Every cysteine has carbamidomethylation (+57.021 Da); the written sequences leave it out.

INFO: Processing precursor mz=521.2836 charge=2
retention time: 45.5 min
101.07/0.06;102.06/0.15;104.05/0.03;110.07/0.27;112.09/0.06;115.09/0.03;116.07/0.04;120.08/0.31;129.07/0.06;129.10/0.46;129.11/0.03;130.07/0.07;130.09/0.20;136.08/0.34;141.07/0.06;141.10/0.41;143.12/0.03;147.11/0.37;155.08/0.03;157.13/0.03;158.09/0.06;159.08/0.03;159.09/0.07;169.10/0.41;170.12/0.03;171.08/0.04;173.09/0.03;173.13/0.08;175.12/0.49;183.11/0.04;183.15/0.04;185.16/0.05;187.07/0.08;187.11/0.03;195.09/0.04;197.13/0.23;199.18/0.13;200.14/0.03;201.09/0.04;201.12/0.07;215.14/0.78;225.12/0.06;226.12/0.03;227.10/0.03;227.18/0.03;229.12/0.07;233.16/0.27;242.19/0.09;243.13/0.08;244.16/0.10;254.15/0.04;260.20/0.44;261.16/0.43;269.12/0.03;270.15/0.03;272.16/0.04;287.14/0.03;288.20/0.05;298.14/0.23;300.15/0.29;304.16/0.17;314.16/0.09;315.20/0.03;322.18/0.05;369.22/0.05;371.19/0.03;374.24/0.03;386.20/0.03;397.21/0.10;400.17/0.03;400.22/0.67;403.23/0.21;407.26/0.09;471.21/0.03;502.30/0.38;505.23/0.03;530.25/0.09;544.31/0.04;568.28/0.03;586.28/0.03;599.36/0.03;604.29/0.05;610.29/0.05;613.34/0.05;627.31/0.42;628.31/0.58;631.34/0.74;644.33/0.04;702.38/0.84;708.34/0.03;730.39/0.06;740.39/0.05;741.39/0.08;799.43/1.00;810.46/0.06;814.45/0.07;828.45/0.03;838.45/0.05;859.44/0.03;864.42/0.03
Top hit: ELPAEVVER
Confidence in the match: 99%
Modifications: none
Chemical formula: C45H76N12O16
Calculated mass: 1040.5502 Da
Precursor error: +2.3 ppm
Explained intensity: 44%
Cleavages seen: 7 of 8
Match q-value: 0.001
Neutral mass: 1040.553 Da
Peak labels:
102.06: a1+
112.09: imm. R-NH3
129.11: imm. R
158.09: y1-NH3+
175.12: y1+
215.14: a2+
225.12: b2-H2O+
243.13: b2+
287.14: y2-NH3+
298.14: int. PAE
300.15: int. AEV
304.16: y2+
322.18: b3-H2O+
386.20: y3-NH3+
397.21: int. PAEV
400.22: y7++
403.23: y3+
502.30: y4+
631.34: y5+
702.38: y6+
799.43: y7+

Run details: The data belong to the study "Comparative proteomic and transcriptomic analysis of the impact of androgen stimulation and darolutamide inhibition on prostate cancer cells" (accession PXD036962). Sample origin: Homo sapiens. Conditions of this sample: strain: VCaP; material: prostate cancer cell line. Digest: trypsin. Recorded with HCD fragmentation (instrument: Q Exactive Plus).